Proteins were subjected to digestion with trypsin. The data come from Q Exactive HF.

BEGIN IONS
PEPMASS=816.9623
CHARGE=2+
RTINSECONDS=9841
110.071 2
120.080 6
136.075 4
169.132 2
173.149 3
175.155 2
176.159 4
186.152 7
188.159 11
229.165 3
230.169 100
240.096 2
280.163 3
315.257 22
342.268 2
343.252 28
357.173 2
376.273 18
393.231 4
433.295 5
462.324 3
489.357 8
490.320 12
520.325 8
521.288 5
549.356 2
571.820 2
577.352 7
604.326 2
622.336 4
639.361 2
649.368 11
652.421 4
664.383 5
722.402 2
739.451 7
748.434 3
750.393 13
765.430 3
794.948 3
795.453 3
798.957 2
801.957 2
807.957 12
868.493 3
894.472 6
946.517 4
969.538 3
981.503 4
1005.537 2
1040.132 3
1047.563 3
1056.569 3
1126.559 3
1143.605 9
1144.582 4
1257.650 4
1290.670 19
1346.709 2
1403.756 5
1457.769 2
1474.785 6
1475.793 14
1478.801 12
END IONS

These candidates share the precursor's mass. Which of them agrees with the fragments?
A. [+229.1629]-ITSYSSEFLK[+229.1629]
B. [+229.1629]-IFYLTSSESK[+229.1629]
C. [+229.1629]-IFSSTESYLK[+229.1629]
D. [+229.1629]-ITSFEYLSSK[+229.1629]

The answer is C.

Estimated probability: 99%
What each peak is:
imm. F	120.08
imm. Y	136.08
cleaved tag	230.17
a1	315.26
b1	343.25
y1	376.27
a2	462.32
y2	489.36
b2	490.32
a3	549.36
b3	577.35
y3	652.42
b4	664.38
y4	739.45
b5	765.43
prec-H2O^2	807.96
y5	868.49
b6	894.47
y6	969.54
b7	981.50
y7	1056.57
b8-H2O	1126.56
y8	1143.61
b9	1257.65
y9	1290.67